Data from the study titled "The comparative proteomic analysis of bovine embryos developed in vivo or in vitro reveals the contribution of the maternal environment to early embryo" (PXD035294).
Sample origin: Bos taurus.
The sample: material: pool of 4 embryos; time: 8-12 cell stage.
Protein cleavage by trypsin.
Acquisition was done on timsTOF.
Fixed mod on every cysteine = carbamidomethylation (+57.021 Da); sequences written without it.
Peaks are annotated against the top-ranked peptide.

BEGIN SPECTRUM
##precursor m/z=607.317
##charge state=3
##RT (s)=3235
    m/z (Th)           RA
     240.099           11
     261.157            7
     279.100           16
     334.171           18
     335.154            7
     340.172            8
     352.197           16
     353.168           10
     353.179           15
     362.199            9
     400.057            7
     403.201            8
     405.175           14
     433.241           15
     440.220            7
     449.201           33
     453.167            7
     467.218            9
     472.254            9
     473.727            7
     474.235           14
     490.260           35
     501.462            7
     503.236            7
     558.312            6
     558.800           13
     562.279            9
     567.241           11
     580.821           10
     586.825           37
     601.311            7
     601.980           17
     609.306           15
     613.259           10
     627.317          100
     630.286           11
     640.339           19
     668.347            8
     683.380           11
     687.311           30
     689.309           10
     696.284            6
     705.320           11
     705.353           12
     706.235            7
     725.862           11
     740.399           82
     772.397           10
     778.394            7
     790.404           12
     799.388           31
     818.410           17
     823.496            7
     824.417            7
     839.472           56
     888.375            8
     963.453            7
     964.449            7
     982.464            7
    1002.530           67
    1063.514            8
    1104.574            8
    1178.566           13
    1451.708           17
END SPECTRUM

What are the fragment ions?
y6 at 627.317, y7 at 740.399, y9 at 1002.530, y8 at 839.472, y11++ at 586.825, y5 at 490.260, int(LDYG) at 449.201, b6-H2O at 687.311, b7 at 818.410, b3-H2O at 352.197, int(GIYV) at 433.241, b3-NH3 at 353.179, y6-H2O at 609.306, a7 at 790.404, b6 at 705.320, b2-NH3 at 240.099, y13++ at 725.862, b5-H2O at 630.286, b4-H2O at 467.218, y4 at 362.199, y5-H2O at 472.254, y12++ at 668.347, b9-NH3 at 1063.514, b8-NH3 at 964.449, precursor-H2O+++ at 601.311, b8-H2O at 963.453, y10++ at 558.312

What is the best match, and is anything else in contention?
QQLDYGIYVIHQAGSK
Certainty: 99%
Close rivals: none in contention

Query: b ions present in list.
b6 and b7.

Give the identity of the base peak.
That's y6 at m/z 627.317, in other words the last 6 residues (HQAGSK), charge 1+.

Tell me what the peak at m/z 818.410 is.
That peak, m/z 818.410, is b7: the first 7 residues (QQLDYGI), charge 1+.